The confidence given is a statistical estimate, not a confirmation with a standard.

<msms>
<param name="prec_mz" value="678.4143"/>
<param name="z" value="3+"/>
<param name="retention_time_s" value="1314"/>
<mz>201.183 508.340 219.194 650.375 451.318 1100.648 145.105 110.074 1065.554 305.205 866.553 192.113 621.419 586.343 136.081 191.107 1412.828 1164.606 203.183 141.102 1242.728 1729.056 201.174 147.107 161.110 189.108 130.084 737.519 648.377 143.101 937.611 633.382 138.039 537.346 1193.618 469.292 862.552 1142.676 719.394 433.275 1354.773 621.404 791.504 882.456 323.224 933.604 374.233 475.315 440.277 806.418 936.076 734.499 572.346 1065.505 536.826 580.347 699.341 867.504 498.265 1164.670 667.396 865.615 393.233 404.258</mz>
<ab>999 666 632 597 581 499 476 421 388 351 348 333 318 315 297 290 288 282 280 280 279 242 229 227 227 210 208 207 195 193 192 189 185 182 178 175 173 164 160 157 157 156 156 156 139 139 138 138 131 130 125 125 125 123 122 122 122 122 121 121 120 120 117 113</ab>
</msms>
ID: [+304.2054]-K[+304.2054]EAYAAGLLGK[+304.2054] (near certain, 99%)
Formula: C72[13C]21H157N22[15N]3O24 | Theoretical neutral mass: 2032.2449 Da | Matched intensity: 31% | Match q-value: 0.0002 | Protein match: NADH dehydrogenase [ubiquinone] flavoprotein 1, mitochondrial (DS421_19g659390, A0A6B9VDM5) | Position in protein: 194-204 | Precursor neutral mass: 2032.221 Da
Fragment assignments: 508.340 is y2, 650.375 is b7^2+, 451.318 is y1, 1100.648 is b4, 866.553 is b2, 621.419 is y3, 586.343 is b5^2+, 1412.828 is b8, 1242.728 is b6, 737.519 is b1, 937.611 is b3, 469.292 is b3^2+, 862.552 is y6, 933.604 is y7, 734.499 is y4

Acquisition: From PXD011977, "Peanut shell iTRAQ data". Source species: Arachis hypogaea. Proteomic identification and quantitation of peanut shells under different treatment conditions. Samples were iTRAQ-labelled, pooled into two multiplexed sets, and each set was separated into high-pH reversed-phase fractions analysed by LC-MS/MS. Experimental condition: run type: fraction series; material: shell; extract: high-pH reversed-phase peptide fraction; itraq channels: mixed treatment conditions. Digestion of the proteins employed trypsin. Instrument for these spectra: TripleTOF 5600.